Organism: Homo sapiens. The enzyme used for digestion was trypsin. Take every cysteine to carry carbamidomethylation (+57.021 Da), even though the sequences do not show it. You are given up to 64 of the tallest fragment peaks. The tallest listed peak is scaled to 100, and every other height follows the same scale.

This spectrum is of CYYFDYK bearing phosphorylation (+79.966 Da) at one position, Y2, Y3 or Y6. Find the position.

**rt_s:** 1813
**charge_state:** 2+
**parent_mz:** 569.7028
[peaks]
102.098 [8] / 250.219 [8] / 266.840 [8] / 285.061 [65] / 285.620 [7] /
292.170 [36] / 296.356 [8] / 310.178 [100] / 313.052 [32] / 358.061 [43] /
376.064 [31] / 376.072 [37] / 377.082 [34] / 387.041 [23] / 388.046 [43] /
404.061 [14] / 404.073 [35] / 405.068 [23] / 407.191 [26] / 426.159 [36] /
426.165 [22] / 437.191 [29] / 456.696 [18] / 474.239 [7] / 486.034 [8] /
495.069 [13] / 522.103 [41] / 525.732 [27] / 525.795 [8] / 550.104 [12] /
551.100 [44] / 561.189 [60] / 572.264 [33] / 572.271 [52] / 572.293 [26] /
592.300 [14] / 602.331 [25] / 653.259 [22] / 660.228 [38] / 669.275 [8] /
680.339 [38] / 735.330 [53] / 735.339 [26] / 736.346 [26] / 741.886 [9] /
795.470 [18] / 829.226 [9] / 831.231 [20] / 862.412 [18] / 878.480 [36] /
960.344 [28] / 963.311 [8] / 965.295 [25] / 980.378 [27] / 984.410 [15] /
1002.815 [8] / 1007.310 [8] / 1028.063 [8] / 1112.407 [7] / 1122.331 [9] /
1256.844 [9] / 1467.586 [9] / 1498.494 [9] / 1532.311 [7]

site: Y2 | peptide: CY[Phospho]YFDYK. The ion evidence from b2 at 404.073 and y5 at 735.339 matches a modified Y2 and not a modification on Y3. There is a fit between y2 at 310.178, b2 at 404.073 and y4 at 572.271 and Y2, and none between y2 at 310.178, b2 at 404.073 and y4 at 572.271 and Y6.

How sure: strong, 95%
Interpreted peaks: 310.18 = y2, 572.27 = y4, 735.34 = y5, 404.07 = b2, 829.23 = b5, 292.17 = y2-H2O, 407.19 = y3-H2O, 960.34 = y6-H2O, 376.07 = a2, 561.19 = parent-NH3++, 426.17 = internal YFD